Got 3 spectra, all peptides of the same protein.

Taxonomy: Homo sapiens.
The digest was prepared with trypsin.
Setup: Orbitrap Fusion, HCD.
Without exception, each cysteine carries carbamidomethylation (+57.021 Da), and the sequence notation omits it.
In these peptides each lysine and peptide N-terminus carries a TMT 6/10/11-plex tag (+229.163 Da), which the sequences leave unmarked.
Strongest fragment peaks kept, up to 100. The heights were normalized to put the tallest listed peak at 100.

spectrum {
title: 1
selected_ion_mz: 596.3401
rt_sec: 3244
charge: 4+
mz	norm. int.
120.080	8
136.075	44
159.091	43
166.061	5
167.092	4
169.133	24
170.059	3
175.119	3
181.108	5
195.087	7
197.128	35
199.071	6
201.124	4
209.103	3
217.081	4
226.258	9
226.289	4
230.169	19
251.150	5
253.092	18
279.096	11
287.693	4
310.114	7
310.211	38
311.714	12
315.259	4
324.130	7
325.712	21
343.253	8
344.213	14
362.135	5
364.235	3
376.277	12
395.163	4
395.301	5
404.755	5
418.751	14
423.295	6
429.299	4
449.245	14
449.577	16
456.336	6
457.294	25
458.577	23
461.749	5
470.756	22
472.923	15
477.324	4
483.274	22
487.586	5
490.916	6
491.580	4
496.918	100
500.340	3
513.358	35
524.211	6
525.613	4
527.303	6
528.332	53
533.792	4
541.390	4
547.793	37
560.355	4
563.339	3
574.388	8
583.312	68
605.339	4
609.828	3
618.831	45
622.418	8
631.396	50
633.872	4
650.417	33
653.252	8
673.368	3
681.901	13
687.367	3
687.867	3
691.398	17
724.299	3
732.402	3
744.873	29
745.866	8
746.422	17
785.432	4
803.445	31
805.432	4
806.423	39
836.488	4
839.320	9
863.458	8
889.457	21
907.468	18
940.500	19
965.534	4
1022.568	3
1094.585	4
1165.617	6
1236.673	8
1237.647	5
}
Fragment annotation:
| m/z | ion |
|---|---|
| 376.277 | y1 |
| 477.324 | y2 |
| 287.693 | y3++ |
| 631.396 | y4 |
| 746.422 | y5 |
| 803.445 | y6 |
| 940.500 | y7 |
| 470.756 | y7++ |
| 527.303 | y8++ |
| 681.901 | y11++ |
| 344.213 | b1 |
| 457.294 | b2 |
| 528.332 | b3 |
| 691.398 | b4 |
| 806.423 | b5 |
| 907.468 | b6 |
| 785.432 | y6-H2O |
| 461.749 | y7-H2O++ |
| 889.457 | b6-H2O |
| 429.299 | a2 |
| 500.340 | a3 |
| 310.114 | internal HGN[+0.9840] |
| 310.211 | internal LPV |
| 364.235 | internal LIH |
| 423.295 | internal LPVL |
| 560.355 | internal PVLIH |
| 136.075 | immonium Y |
| 230.169 | cleaved tag |
Sequence: NLAYDTLPVLIHGN[+0.9840]GPTK - high, 99%

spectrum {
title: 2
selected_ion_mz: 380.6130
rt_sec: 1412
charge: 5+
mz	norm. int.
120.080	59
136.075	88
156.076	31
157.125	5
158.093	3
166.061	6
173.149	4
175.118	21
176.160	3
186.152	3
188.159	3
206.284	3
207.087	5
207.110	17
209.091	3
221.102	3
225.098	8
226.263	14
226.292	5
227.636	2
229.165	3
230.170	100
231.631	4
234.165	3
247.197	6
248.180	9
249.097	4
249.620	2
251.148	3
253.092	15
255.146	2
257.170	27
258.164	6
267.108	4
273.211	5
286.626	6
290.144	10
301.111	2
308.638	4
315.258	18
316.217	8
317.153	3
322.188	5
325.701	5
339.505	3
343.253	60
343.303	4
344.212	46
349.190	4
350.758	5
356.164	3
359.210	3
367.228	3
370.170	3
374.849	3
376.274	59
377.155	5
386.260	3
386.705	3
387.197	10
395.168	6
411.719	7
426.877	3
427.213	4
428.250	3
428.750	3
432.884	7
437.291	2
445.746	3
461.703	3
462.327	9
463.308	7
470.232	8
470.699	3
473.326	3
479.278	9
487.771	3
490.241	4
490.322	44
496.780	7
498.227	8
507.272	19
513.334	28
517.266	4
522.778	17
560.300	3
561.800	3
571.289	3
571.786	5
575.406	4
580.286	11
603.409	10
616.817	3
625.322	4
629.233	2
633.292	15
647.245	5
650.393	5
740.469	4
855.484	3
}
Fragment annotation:
| m/z | ion |
|---|---|
| 376.274 | y1 |
| 513.334 | y2 |
| 257.170 | y2++ |
| 650.393 | y3 |
| 325.701 | y3++ |
| 522.778 | y6++ |
| 580.286 | y7++ |
| 387.197 | y7+++ |
| 432.884 | y8+++ |
| 343.253 | b1 |
| 490.322 | b2 |
| 603.409 | b3 |
| 740.469 | b4 |
| 855.484 | b5 |
| 428.250 | b5++ |
| 496.780 | b6++ |
| 625.322 | b8++ |
| 571.289 | y7-H2O++ |
| 571.786 | y7-NH3++ |
| 487.771 | b6-H2O++ |
| 616.817 | b8-NH3++ |
| 315.258 | a1 |
| 462.327 | a2 |
| 575.406 | a3 |
| 377.155 | internal HEQ-H2O |
| 395.168 | internal HEQ |
| 120.080 | immonium F |
| 230.170 | cleaved tag |
| 428.750 | b5++ 13C |
Sequence: LFIHN[+0.9840]HEQHHK - high, 99%

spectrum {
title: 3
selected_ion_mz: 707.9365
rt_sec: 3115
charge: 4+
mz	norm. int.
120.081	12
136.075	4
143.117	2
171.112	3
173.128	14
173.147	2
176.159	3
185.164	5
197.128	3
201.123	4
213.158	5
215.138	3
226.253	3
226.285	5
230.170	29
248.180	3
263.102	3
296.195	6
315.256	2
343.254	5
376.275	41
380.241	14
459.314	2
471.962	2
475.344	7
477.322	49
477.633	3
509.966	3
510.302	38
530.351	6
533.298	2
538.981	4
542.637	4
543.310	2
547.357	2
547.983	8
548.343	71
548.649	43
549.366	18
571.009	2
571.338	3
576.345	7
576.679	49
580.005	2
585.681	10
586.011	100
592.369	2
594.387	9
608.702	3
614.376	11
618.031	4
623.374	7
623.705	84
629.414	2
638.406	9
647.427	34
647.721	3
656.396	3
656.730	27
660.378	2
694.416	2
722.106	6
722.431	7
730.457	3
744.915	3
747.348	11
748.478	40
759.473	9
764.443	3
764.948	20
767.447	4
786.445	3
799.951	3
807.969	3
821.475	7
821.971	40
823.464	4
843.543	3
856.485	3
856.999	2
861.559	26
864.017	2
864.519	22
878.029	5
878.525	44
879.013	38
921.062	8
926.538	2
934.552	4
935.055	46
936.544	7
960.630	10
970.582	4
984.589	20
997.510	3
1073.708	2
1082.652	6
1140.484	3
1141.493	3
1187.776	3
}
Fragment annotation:
| m/z | ion |
|---|---|
| 376.275 | y1 |
| 477.322 | y2 |
| 647.427 | y4 |
| 748.478 | y5 |
| 861.559 | y6 |
| 960.630 | y7 |
| 1073.708 | y8 |
| 821.475 | y13++ |
| 759.473 | b3 |
| 380.241 | b3++ |
| 1187.776 | b5 |
| 594.387 | b5++ |
| 471.962 | b7+++ |
| 764.948 | b8++ |
| 510.302 | b8+++ |
| 821.971 | b9++ |
| 586.011 | b10+++ |
| 935.055 | b11++ |
| 623.705 | b11+++ |
| 984.589 | b12++ |
| 656.730 | b12+++ |
| 694.416 | b13+++ |
| 459.314 | y2-H2O |
| 530.351 | y3-H2O |
| 629.414 | y4-H2O |
| 730.457 | y5-H2O |
| 843.543 | y6-H2O |
| 764.443 | y12-NH3++ |
| 926.538 | b11-NH3++ |
| 1082.652 | b14-H2O++ |
| 143.117 | internal VA-CO |
| 171.112 | internal VA |
| 173.128 | internal TV-CO |
| 185.164 | internal LV-CO |
| 197.128 | internal LT-H2O |
| 201.123 | internal TV |
| 213.158 | internal LV |
| 215.138 | internal LT |
| 230.170 | cleaved tag |
Sequence: KGDAKPEDNLLVLTVATK - high, 99%

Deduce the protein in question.
Procollagen-lysine,2-oxoglutarate 5-dioxygenase 1 (PLOD1, Q02809).

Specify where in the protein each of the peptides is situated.
KGDAKPEDNLLVLTVATK (19-36), NLAYDTLPVLIHGNGPTK (230-247), LFIHNHEQHHK (320-330).

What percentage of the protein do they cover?
47 of 727 residues, which is 6%.